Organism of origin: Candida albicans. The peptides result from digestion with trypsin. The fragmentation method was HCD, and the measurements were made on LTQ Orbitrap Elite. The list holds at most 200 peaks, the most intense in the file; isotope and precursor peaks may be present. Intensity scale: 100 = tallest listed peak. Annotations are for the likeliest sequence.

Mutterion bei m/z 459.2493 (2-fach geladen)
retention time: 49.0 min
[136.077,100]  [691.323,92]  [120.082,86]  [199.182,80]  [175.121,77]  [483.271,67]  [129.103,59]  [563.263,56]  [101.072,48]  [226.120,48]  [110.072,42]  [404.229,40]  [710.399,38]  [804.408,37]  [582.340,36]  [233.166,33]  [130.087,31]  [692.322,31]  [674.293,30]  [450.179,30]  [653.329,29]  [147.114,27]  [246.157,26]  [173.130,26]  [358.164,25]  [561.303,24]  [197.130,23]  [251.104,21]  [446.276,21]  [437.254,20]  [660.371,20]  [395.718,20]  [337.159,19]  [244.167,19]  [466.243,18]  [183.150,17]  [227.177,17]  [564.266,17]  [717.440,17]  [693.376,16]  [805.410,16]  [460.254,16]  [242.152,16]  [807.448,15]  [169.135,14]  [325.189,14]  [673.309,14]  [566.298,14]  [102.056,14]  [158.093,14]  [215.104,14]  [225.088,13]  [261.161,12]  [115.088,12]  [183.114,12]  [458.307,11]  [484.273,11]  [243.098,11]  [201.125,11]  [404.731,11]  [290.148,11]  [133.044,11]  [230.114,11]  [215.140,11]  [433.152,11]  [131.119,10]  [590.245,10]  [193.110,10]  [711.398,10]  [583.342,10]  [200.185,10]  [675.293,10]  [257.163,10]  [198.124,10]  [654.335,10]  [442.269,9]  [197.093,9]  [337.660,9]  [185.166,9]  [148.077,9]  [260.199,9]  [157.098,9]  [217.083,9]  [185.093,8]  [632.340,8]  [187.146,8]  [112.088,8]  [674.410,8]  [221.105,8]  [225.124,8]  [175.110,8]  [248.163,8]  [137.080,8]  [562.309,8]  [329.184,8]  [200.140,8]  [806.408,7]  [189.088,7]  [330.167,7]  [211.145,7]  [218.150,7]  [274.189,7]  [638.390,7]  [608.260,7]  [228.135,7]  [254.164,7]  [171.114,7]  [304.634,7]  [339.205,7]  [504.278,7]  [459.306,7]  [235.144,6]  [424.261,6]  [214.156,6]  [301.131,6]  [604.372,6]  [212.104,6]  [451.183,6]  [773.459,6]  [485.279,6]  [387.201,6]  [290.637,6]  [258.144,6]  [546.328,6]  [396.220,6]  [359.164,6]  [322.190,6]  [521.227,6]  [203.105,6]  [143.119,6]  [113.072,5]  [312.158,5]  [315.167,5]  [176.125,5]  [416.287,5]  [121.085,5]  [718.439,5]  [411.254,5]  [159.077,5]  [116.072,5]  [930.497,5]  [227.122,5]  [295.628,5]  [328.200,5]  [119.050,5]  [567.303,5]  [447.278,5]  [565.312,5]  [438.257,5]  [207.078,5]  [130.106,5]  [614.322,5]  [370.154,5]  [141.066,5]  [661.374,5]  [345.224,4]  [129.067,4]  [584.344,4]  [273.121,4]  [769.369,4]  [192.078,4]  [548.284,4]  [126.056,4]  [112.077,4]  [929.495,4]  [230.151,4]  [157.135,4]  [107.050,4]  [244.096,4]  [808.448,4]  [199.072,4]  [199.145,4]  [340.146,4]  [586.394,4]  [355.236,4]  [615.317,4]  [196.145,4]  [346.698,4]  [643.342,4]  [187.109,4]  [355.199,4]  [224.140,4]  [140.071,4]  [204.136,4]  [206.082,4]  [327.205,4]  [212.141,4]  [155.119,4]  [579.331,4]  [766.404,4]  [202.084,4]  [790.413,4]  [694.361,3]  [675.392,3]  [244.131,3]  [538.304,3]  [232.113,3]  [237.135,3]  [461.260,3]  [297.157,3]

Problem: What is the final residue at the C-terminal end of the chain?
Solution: Arginine, i.e. R.

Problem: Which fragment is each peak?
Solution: 175.121: y1, 290.148: y2, 450.179: y3, 563.263: y4, 691.323: y5, 804.408: y6, 227.177: b2, 355.236: b3, 158.093: y1-NH3, 273.121: y2-NH3, 433.152: y3-NH3, 673.309: y5-H2O, 674.293: y5-NH3, 337.159: y5-H2O++, 199.182: a2, 101.072: immonium Q, 112.088: immonium R-NH3, 133.044: immonium C(cam), 176.125: y1 M+1, 200.185: a2 M+1, 337.660: y5-H2O++ M+1, 451.183: y3 M+1, 564.266: y4 M+1, 675.293: y5-NH3 M+1, 692.322: y5 M+1, 805.410: y6 M+1, 806.408: y6 M+2

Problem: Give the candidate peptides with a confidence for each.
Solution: ILQLC(cam)DR (high, 99%)

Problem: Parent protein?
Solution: Calcium-transporting ATPase (PMR1, A0A1D8PQK6), residues 481 to 487.

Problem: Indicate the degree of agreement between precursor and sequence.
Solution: Calc. m/z 459.2473, error +4.4 ppm.

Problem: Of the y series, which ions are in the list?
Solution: y1, y2, y3, y4, y5 and y6.